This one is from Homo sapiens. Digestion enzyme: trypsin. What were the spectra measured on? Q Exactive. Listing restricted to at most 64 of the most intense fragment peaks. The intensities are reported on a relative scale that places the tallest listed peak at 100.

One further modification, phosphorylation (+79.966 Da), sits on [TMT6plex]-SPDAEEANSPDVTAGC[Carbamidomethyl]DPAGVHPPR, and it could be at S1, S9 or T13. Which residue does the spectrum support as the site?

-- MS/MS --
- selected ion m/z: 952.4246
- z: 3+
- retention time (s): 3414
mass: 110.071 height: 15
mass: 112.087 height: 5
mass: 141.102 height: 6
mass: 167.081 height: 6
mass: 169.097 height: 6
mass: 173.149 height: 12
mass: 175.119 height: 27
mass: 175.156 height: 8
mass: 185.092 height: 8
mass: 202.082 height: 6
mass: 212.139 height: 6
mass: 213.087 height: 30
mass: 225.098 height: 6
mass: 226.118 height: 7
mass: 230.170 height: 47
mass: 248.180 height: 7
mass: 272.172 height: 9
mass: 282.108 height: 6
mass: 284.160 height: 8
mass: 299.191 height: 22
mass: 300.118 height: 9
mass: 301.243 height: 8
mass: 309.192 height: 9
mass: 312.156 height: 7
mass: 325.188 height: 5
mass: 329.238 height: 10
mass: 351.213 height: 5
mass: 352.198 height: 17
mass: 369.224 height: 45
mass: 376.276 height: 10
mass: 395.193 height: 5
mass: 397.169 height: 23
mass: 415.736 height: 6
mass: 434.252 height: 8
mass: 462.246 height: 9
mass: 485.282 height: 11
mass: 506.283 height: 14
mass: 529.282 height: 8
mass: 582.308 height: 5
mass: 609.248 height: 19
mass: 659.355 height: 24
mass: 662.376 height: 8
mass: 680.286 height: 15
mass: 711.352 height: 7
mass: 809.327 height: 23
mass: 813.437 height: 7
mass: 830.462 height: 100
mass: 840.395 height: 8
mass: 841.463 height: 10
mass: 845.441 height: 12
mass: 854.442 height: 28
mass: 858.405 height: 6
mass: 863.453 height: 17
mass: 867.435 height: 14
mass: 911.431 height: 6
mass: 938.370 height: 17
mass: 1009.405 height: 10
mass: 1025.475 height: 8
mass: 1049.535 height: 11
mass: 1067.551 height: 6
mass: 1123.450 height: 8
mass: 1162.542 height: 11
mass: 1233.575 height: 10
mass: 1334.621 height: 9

The site is S1, that is, [TMT6plex]-S[Phospho]PDAEEANSPDVTAGC[Carbamidomethyl]DPAGVHPPR. Modification at S1 explains b(1) at 397.169, b(3) at 609.248 and b(5) at 809.327; modification at S9 does not. The fragment evidence, b(1) at 397.169, b(3) at 609.248 and b(5) at 809.327, agrees with S1 but not with T13.

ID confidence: firm
Labelled peaks:
| m/z | ion |
|---|---|
| 110.071 | imm H |
| 112.087 | imm R-NH3 |
| 141.102 | int(PA-CO) |
| 167.081 | int(SP-H2O) |
| 169.097 | int(PA) |
| 175.119 | y(1) |
| 185.092 | int(SP) |
| 202.082 | int(NS) |
| 213.087 | int(PD) |
| 226.118 | int(PAG) |
| 230.170 | intact tag |
| 272.172 | y(2) |
| 282.108 | int(SPD-H2O) |
| 300.118 | int(SPD) |
| 312.156 | int(PDV) |
| 325.188 | int(PAGV) |
| 351.213 | y(3)-H2O |
| 352.198 | y(3)-NH3 |
| 369.224 | y(3) |
| 397.169 | b(1) |
| 415.736 | y(8)²⁺ |
| 462.246 | int(PAGVH) |
| 506.283 | y(4) |
| 582.308 | b(4)-H3PO4 |
| 609.248 | b(3) |
| 662.376 | y(6) |
| 680.286 | b(4) |
| 711.352 | b(5)-H3PO4 |
| 809.327 | b(5) |
| 813.437 | y(8)-NH3 |
| 830.462 | y(8) |
| 840.395 | b(6)-H3PO4 |
| 911.431 | b(7)-H3PO4 |
| 938.370 | b(6) |
| 1009.405 | b(7) |
| 1025.475 | b(8)-H3PO4 |
| 1123.450 | b(8) |
| 1162.542 | y(11) |
| 1233.575 | y(12) |
| 1334.621 | y(13) |